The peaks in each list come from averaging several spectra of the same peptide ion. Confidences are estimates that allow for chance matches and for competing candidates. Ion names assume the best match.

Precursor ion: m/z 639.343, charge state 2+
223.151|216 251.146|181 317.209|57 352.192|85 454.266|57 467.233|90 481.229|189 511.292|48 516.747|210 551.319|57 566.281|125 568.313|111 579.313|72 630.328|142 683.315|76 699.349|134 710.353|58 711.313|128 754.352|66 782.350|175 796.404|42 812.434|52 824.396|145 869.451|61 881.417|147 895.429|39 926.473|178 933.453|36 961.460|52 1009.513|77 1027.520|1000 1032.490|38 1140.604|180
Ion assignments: 1027.520 y11+ | 223.151 a2+ | 516.747 b11++ | 481.229 b10++ | 251.146 b2+ | 1140.604 y12+ | 926.473 y10+ | 824.396 b9+ | 630.328 parent-H2O++ | 699.349 y7+ | 566.281 b12++ | 568.313 y6+ | 352.192 b3+ | 1009.513 y11-H2O+ | 579.313 b6+ | 869.451 y9+ | 710.353 b7+ | 454.266 y4+ | 317.209 y3+ | 551.319 a6+ | 812.434 y8+ | 961.460 b10+ | 511.292 y5+ | 796.404 a9+ | 1032.490 b11+ | 933.453 a10+
Top candidate: HITGGIMGGHAVK (99%)
Mods: none | Order not fixed by the main ion series: none

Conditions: Species of origin: Zea mays. Dissociation method: CID.